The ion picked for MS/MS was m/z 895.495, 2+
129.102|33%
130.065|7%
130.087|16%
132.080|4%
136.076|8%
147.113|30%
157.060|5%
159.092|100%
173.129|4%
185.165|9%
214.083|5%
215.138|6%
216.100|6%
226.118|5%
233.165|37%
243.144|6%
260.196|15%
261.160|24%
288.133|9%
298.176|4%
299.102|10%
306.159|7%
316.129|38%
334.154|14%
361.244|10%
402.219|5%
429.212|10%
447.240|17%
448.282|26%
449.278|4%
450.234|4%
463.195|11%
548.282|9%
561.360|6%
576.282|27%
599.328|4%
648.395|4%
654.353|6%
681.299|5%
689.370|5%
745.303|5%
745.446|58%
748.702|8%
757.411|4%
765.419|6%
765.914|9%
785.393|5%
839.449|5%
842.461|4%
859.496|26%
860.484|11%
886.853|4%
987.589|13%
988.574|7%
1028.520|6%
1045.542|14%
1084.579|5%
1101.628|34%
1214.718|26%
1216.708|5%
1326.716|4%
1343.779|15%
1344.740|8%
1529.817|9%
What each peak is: 129.10 = y1-18 | 130.09 = y1-17 | 147.11 = y1 | 159.09 = immonium W | 215.14 = int TL | 233.17 = a2 | 243.14 = int NK | 260.20 = y2 | 261.16 = b2 | 288.13 = int WE-28 | 298.18 = int PSI | 306.16 = int FW-28 | 316.13 = int WE | 334.15 = int FW | 361.24 = y3 | 429.21 = int WEI | 447.24 = b3 | 448.28 = y4 | 463.20 = int FWE | 561.36 = y5 | 576.28 = b4 | 648.40 = y6 | 689.37 = b5 | 745.45 = y7 | 765.42 = y13^2 | 765.91 = b13^2 | 785.39 = b6-18 | 842.46 = y8-17 | 859.50 = y8 | 987.59 = y9 | 1028.52 = b8-17 | 1045.54 = b8 | 1101.63 = y10 | 1214.72 = y11 | 1326.72 = y12-17 | 1343.78 = y12 | 1529.82 = y13
Proposed peptide: LFWEINKNPSISTLK (prob. 99%)
Modifications: none; Chemical formula: C84H132N20O23; Calculated monoisotopic mass: 1788.9774 Da; Bond coverage: 13 of 14; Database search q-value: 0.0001; Protein's organism: Saccharomyces cerevisiae; Neutral mass: 1788.975 Da

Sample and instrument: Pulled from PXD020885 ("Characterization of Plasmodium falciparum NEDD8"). The sample is from Saccharomyces cerevisiae. The peptides come from proteins digested with trypsin. Recorded with HCD fragmentation (instrument: Q Exactive HF).